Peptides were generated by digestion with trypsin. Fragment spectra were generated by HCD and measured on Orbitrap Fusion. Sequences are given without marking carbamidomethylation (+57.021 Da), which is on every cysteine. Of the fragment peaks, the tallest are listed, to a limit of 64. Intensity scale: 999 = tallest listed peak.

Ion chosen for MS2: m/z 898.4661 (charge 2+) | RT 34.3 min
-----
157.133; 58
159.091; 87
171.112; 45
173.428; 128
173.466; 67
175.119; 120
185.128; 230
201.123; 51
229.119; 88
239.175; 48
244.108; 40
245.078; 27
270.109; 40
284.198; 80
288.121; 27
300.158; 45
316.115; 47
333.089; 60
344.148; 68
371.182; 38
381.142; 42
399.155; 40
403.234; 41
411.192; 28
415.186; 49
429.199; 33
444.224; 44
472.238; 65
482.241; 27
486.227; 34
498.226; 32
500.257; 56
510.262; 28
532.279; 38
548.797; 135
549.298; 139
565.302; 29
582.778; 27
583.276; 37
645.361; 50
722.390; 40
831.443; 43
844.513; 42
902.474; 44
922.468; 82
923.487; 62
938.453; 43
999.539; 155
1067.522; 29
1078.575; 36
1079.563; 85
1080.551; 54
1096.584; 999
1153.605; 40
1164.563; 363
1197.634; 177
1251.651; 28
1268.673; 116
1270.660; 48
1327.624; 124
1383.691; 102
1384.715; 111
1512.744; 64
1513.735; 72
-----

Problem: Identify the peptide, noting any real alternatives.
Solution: LAVEDATPPAWLELDR (confidence 0.99)

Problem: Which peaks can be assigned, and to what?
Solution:
y9 1096.584
b2 185.128
y10 1197.634
y8 999.539
y9++ iso1 549.298
y9++ 548.797
y1 175.119
y11 1268.673
y12 1383.691
internal VE 229.119
immonium W 159.091
y9-NH3 1079.563
b3 284.198
y13 iso1 1513.735
internal VED 344.148
y13 1512.744
a2 157.133
internal AWLE 500.257
internal VE-CO 201.123
y5 645.361
internal AVED 415.186
internal EDA 316.115
internal AV 171.112
internal AVE 300.158
y7 902.474
y6 831.443
y3 403.234
internal DAT-H2O 270.109
y4 532.279
y9-H2O 1078.575
y11-NH3 1251.651
b5-H2O 510.262
internal ED 245.078
internal DAT 288.121

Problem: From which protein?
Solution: Small ribosomal subunit protein uS4 (rpsD, Q8RE43), residues 149 to 164.

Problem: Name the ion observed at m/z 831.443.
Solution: The ion y6 gives the peak at m/z 831.443; it corresponds to the last 6 residues (WLELDR), charge 1+.

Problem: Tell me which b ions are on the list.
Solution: b2 and b3.

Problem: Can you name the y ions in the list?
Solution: y1, y3, y4, y5, y6, y7, y8, y9, y10, y11, y12 and y13.